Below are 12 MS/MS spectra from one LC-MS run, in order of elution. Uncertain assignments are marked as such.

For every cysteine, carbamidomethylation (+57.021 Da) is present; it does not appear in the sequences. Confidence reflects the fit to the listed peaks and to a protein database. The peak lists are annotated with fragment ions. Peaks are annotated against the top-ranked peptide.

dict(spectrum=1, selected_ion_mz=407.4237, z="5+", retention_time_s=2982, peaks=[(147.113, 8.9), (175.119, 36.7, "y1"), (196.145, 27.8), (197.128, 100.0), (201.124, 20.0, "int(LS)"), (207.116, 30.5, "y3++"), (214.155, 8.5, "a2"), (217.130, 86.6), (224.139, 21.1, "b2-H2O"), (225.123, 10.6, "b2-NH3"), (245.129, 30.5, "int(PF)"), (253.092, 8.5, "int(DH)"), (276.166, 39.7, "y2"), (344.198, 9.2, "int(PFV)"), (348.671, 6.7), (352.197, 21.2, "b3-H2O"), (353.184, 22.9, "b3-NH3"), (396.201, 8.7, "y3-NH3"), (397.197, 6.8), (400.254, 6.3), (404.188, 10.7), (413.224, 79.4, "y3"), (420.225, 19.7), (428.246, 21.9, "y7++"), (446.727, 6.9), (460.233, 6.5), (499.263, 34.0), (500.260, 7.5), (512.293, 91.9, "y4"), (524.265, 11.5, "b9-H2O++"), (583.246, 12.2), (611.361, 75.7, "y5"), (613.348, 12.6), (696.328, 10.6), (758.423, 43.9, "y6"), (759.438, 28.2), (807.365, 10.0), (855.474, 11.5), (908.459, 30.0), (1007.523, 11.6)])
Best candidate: QIQLSKDHDLPFVVHTR
Certainty: probable, 90%

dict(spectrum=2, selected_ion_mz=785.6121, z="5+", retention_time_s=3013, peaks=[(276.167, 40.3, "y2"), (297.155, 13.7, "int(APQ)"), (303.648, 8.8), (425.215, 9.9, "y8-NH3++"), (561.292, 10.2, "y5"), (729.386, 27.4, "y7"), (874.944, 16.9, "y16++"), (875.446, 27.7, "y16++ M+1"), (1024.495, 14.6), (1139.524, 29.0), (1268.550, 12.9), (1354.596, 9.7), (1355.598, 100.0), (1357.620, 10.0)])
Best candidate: KLNQKEQPTVEAAATAAPQAQPQTVEQVTHPAAVDTR
Certainty: possible, 60%

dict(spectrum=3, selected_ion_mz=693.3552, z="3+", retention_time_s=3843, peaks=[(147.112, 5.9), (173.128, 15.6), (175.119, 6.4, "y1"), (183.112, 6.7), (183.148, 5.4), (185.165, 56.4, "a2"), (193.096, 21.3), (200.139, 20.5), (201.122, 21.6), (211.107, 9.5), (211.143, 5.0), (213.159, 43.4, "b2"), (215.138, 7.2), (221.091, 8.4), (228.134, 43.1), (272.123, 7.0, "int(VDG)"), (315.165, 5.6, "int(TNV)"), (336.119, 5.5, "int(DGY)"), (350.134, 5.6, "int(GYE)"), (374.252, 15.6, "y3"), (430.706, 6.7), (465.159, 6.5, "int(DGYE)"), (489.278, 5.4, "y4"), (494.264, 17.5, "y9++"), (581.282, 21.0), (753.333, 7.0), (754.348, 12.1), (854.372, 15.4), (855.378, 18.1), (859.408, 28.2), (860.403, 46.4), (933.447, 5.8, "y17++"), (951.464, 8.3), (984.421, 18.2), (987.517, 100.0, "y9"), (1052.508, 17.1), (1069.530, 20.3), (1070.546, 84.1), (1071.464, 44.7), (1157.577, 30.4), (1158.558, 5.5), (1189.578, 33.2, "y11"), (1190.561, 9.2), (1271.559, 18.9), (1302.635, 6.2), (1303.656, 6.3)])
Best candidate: VIVDGYELSDPSTNVDKAR
Certainty: probable, 90%

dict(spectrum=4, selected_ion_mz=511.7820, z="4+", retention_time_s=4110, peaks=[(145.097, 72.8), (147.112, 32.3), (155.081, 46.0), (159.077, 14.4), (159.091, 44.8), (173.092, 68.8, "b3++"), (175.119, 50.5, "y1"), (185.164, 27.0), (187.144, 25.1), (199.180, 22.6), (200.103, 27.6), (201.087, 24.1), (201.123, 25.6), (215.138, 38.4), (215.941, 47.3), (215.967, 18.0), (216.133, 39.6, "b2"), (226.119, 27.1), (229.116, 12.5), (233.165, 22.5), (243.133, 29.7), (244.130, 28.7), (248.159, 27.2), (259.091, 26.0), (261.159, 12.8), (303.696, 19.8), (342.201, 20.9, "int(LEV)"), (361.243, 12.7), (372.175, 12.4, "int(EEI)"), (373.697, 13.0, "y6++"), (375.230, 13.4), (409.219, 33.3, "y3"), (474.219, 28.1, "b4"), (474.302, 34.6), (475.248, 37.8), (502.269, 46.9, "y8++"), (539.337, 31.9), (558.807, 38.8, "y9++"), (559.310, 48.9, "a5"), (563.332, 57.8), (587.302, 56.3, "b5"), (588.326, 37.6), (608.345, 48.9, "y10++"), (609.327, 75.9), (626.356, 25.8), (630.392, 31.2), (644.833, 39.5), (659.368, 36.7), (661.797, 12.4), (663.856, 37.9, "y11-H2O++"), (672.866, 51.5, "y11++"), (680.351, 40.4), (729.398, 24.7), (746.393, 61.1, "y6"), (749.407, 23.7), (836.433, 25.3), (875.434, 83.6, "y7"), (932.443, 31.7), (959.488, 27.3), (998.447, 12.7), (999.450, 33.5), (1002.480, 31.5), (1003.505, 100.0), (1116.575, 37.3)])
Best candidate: SKEEILEVIKEHVTYAR
Certainty: confident, 99%

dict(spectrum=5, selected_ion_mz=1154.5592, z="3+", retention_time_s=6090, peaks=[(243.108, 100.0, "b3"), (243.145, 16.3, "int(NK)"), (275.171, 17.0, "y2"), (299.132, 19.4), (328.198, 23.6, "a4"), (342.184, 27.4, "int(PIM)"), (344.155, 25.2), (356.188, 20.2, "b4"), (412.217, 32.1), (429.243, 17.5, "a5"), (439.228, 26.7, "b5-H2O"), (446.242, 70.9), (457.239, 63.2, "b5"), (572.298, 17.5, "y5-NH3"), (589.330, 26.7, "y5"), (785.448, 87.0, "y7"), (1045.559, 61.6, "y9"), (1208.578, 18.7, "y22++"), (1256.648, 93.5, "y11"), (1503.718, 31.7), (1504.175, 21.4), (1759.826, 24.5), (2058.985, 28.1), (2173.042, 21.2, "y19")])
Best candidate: GGQLTPIMFTGSVDGEIDYSHPNPYPVSLNKQ
Certainty: probable, 90%

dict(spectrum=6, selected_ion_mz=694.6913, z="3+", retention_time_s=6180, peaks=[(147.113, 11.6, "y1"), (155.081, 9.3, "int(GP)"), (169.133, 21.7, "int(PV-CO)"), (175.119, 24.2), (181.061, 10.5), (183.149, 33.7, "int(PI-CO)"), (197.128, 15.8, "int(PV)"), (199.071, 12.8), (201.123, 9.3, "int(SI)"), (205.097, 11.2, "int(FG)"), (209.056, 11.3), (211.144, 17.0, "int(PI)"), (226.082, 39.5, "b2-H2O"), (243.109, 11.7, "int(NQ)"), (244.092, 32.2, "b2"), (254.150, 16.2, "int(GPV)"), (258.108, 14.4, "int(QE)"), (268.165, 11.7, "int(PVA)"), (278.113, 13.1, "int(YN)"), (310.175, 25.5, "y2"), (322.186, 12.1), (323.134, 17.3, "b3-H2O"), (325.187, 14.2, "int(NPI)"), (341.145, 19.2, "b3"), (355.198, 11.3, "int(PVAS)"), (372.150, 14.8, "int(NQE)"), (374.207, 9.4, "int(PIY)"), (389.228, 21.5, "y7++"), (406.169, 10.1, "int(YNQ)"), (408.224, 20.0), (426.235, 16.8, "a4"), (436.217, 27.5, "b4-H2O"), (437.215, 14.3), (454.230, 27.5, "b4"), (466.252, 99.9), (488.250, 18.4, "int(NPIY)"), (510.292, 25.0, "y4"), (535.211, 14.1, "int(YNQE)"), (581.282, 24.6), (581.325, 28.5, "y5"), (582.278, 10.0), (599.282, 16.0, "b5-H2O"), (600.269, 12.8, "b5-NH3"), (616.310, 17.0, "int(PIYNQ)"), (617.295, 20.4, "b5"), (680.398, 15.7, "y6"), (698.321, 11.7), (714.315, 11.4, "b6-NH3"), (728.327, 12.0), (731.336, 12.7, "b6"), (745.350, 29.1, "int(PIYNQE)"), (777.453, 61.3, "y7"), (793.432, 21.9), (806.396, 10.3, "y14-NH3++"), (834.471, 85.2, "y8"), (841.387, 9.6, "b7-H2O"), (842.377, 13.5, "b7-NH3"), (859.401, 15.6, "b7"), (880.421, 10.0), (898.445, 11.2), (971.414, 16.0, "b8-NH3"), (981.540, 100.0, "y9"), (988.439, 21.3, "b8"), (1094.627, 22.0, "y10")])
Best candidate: ENPIYNQEIFGPVASIYK
Certainty: confident, 99%
Probable second peptide in the scan: ALHDNFSIKEGLMTTIHAYTGDQMVLDGPHR/5 at m/z 694.34, with y1 (175.119); b3 (322.186); b4 (437.215); y4 (466.252); y5 (581.282); b6 (698.321); y7 (793.432); b8 (898.445)

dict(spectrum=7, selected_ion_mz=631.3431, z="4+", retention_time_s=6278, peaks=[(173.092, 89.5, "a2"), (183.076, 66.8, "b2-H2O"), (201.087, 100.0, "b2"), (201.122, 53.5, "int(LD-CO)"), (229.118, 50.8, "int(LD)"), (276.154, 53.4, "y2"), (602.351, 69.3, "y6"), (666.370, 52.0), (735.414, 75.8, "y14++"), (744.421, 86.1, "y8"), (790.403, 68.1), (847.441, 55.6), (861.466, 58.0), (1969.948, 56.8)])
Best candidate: EAVLDSSTHIVRLEVEAAAALAEK
Certainty: possible, 60%

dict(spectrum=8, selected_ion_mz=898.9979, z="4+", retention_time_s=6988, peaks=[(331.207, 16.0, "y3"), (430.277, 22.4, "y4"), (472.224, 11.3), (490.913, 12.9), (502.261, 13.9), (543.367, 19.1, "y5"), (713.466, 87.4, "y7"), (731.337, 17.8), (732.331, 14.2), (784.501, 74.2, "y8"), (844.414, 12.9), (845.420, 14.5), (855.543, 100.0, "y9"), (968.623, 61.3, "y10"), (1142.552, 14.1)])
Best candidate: QASMVLGAQAVKDGKADAVLSAGNTGALLAAGLLVVGR
Certainty: possible, 60%

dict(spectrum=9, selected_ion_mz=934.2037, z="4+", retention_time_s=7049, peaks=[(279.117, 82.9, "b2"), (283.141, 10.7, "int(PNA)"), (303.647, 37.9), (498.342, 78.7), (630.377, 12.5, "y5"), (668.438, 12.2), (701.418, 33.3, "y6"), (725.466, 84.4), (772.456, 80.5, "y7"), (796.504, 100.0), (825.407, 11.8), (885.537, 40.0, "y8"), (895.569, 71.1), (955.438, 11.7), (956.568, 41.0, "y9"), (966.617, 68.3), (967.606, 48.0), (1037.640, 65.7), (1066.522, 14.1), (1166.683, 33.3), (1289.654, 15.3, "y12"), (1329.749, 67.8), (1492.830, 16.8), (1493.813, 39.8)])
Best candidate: FMLPNAEYLIHQPM(ox)GGTGGGTQQSDMAIAAEQLLK
Certainty: possible, 45%
Competing matches: FMLPNAEYLIHQPMGGTGGGTQQSDM(ox)AIAAEQLLK, unlikely, 5%
The peaks do not settle the modification site.
Probable second peptide in the scan: GVAFYYEAAVAGGIPILR/2 at m/z 934.01, with y6 (668.438); y7 (725.466); y8 (796.504); y9 (895.569); y11 (1037.640); y12 (1166.683); y13 (1329.749)

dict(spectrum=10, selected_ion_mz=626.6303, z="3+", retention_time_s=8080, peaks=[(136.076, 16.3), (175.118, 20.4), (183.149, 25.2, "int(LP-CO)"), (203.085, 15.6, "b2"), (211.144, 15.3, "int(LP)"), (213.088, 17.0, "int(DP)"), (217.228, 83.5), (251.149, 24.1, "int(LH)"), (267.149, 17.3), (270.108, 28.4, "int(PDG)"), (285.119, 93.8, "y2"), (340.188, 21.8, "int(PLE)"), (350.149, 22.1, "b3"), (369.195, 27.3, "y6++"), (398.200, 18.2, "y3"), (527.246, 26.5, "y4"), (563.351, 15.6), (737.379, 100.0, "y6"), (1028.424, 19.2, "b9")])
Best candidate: MAFFFDPDGLPLELHE
Certainty: probable, 90%

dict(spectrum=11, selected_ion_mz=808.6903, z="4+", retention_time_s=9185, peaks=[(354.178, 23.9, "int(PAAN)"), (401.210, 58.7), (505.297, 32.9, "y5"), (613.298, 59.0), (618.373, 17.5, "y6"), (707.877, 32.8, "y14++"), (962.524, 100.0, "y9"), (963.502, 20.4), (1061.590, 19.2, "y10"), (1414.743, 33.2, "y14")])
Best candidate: VVFLENYNVSLAELIIPAANVSEQISLASK
Certainty: possible, 60%

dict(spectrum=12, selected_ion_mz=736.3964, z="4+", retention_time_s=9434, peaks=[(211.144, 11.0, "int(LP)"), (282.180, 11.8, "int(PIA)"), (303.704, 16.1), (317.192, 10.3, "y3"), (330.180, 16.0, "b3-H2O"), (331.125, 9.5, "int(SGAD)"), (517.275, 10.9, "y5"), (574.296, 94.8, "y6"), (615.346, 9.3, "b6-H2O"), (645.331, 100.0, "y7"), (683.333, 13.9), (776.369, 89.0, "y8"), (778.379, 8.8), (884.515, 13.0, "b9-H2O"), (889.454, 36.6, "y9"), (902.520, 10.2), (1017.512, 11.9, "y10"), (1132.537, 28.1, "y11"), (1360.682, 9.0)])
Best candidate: FTVLTAVGLLPIAASGADLDQLMAGAEAAR
Certainty: probable, 90%

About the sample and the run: The biological source of the sample is Streptococcus mutans serotype C. Experimental condition: material: cytoplasmic membrane; medium: Terleckyj defined medium; genotype: srtA deletion. The peptides come from proteins digested with trypsin. Acquisition was done on Q Exactive HF.